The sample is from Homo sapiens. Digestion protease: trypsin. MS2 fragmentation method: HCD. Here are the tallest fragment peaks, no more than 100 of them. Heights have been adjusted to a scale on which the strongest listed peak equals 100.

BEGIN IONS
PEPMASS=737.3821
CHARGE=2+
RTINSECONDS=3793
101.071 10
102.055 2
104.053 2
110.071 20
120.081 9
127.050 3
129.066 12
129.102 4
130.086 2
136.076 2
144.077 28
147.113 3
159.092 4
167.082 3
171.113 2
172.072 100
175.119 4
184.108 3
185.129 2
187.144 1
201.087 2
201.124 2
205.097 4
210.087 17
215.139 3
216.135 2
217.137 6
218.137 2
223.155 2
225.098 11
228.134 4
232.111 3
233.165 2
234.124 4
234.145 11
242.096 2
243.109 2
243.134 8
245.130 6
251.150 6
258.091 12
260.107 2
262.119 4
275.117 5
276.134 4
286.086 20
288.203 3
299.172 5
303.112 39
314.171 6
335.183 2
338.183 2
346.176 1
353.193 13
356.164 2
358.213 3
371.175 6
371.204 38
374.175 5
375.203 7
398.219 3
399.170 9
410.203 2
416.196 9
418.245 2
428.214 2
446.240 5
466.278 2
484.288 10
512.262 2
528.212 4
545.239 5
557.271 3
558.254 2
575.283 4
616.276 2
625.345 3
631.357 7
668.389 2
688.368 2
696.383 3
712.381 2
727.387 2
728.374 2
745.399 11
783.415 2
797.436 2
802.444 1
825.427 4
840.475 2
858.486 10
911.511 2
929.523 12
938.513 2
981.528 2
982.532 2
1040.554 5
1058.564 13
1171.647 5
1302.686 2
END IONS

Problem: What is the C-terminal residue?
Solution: Residue: lysine (K).

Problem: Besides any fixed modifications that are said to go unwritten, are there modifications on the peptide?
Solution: Yes, carbamylation on the N-terminus.

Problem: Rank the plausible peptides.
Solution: (+43.01)-QMLEALNFLHSK - 99%

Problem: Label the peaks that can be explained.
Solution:
101.07,Imm-Q
102.06,Imm-E
104.05,Imm-M
110.07,Imm-H
120.08,Imm-F
129.10,y_1-H2O+
130.09,y_1-NH3+
144.08,a_1+
147.11,y_1+
172.07,b_1+
185.13,internal-AL
201.09,internal-EA
215.14,internal-LE-CO
216.14,y_2-H2O+
217.14,internal-ML-CO
223.16,internal-LH-CO
225.10,internal-HS
228.13,internal-LN
234.12,internal-NF-CO
234.15,y_2+
243.13,internal-LE
245.13,internal-ML
251.15,internal-LH
262.12,internal-NF
275.12,a_2+
286.09,b_2-NH3+
299.17,internal-ALN
303.11,b_2+
314.17,internal-LEA
338.18,internal-LHS
353.19,y_3-H2O+
356.16,internal-MLE-H2O
371.20,y_3+
374.18,internal-MLE
375.20,internal-LNF
398.22,internal-FLH
399.17,b_3-NH3+
416.20,b_3+
428.21,internal-EALN
446.24,internal-ALNF
466.28,y_4-H2O+
484.29,y_4+
512.26,internal-NFLH
528.21,b_4-NH3+
545.24,b_4+
616.28,b_5+
631.36,y_5+
727.39,y_6-H2O+
728.37,parent-H2O++
745.40,y_6+
840.48,y_7-H2O+
858.49,y_7+
911.51,y_8-H2O+
929.52,y_8+
1040.55,y_9-H2O+
1058.56,y_9+
1171.65,y_10+
1302.69,y_11+